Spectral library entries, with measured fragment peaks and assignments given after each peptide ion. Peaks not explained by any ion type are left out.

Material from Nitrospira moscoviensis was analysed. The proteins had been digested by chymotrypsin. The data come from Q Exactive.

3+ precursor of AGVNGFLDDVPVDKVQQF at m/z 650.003
166.087 999 y1
228.135 473 b3
276.135 431 y2-H2O
277.117 343 y2-NH3
294.147 179 y2
312.156 464 DVP internal
319.141 483 NGF internal
325.151 198 b4-NH3
325.188 156 y5++
342.180 138 b4
343.200 269 VDK internal
344.148 188 LDD internal
382.174 312 b5-NH3
404.195 176 y3-H2O
405.181 273 y3-NH3
440.252 604 PVDK internal
472.249 185 y8-NH3++
480.764 229 y8++
529.246 279 b6-NH3
539.321 743 PVDKV internal
667.380 377 PVDKVQ internal
747.368 301 y6-NH3
764.396 488 y6
846.434 156 y7-NH3
863.468 234 y7
889.408 410 b9
943.493 147 y8-NH3
960.518 571 y8
Confidence in the match: 99%

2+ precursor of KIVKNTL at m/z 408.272
72.082 100 Imm-V
74.061 68 Imm-T
84.082 999 Imm-K-NH3
86.097 258 Imm-L/I
87.056 24 Imm-N
101.108 47 a1
132.102 62 y1
214.192 22 a2
215.140 23 y2-H2O
224.176 16 b2-H2O
225.160 30 b2-NH3
233.151 49 y2
329.183 50 y3-H2O
334.211 20 b6-NH3++
341.255 29 b3
342.214 30 VKN internal
344.193 19 KNT internal
347.195 21 y3
399.758 22 precursor-NH3++
455.297 22 IVKN internal
458.261 17 y4-NH3
475.286 67 y4
556.344 21 y5-H2O
574.357 50 y5
687.438 19 y6
Confidence in the match: 99%

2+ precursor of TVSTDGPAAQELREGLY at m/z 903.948
127.086 50 GP-CO internal
136.076 227 Imm-Y
155.082 166 GP internal
161.092 61 ST-CO internal
169.098 83 PA internal
171.077 117 ST-H2O internal
171.112 59 GL internal
173.129 999 a2
182.081 160 y1
187.108 49 VS internal
189.087 97 ST internal
201.124 508 b2
226.119 128 GPA internal
240.134 88 PAA internal
270.145 117 b3-H2O
286.105 122 STD-H2O internal
288.157 84 b3
304.116 54 STD internal
368.195 64 PAAQ internal
371.196 73 b4-H2O
486.218 61 b5-H2O
637.332 192 y5
750.421 118 y6
879.464 156 y7
1007.514 220 y8
1078.556 301 y9
1149.610 85 y10
1246.646 297 y11
1303.663 504 y12
1418.693 165 y13
1519.720 82 y14
1606.769 189 y15
Confidence in the match: 99%